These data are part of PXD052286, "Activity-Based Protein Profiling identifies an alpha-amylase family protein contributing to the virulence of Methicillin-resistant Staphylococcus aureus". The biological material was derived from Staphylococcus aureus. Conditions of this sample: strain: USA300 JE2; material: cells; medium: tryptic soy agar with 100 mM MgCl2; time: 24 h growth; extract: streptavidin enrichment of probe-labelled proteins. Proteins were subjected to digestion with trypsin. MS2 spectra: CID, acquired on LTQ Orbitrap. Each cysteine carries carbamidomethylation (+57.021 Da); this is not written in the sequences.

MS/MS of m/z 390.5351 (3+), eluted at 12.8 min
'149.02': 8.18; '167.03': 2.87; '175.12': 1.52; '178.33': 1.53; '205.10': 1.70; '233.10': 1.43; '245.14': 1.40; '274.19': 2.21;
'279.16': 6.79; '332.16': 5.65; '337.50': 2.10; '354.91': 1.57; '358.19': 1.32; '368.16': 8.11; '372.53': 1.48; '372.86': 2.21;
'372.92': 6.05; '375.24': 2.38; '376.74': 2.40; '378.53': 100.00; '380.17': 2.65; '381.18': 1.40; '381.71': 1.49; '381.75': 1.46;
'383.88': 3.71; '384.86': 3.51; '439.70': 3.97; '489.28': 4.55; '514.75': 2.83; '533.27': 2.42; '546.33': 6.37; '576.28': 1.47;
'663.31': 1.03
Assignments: 175.12 -> y1 | 245.14 -> y4 2+ | 274.19 -> y2 | 332.16 -> b6-H2O 2+ | 375.24 -> y3 | 384.86 -> precursor-NH3 3+ | 439.70 -> b8-H2O 2+ | 489.28 -> y4 | 576.28 -> b5-H2O | 663.31 -> b6-H2O
Top hit: EVDHISNTVR
Reliability: fairly confident
Lower-ranked matches: none in contention
Monoisotopic mass: 1168.5836 Da
Explained intensity: 14%
Backbone bonds with an ion: 4 of 9
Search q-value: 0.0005
From protein: Biotin synthase (bioB, Q99RK7)
Protein positions: 116-125
Species: Staphylococcus aureus
Stretches of unproven order: E1-S6